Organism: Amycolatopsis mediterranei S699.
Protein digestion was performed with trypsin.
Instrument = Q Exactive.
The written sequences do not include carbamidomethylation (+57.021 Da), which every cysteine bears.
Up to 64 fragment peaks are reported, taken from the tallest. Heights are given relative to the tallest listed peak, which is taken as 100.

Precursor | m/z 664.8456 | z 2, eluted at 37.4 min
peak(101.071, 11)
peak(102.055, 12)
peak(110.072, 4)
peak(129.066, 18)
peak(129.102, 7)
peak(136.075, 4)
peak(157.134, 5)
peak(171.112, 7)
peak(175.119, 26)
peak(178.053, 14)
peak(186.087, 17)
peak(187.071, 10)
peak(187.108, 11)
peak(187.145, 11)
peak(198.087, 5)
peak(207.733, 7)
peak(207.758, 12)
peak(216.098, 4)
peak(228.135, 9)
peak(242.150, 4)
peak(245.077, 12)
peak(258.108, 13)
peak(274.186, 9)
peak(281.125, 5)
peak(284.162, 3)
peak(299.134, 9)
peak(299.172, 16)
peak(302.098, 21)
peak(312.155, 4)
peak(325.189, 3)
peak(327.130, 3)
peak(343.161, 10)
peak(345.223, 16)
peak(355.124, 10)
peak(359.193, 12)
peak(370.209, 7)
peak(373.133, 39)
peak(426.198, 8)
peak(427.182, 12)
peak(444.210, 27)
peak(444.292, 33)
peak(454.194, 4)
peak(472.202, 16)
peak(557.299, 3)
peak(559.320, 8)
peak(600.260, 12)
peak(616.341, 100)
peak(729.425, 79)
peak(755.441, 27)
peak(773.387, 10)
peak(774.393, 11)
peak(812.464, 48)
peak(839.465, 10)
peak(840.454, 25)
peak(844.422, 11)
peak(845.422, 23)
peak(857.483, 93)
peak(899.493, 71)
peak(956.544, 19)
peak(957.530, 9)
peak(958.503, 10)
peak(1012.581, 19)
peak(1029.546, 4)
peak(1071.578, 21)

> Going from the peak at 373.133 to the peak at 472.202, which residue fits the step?
The gap amounts to 99.069; the matching residue is valine (V) at residue mass 99.068.

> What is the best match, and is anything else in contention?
{"AGEDVQIGDVAVR": "secure, 99%"}

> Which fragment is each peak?
616.34 y6, 857.48 y8, 729.43 y7, 373.13 b4, 444.29 y4, 444.21 a5, 175.12 y1, 840.45 y8-NH3, 302.10 GED internal, 1071.58 y10, 956.54 y9, 129.07 b2, 345.22 y3, 472.20 b5, 258.11 b3, 102.06 imm. E, 600.26 b6, 245.08 ED internal, 101.07 a2, 839.47 y8-H2O, 355.12 b4-H2O, 187.07 GE internal, 343.16 DVQ internal, 274.19 y2, 228.14 VQ internal, 559.32 y5, 171.11 IG internal, 454.19 b5-H2O, 242.15 QI internal
Likely interfering peptide: ANLAIAGGNLDAAR (2+), giving 186.09 b2, 299.17 b3, 370.21 b4, 773.39 y8, 844.42 y9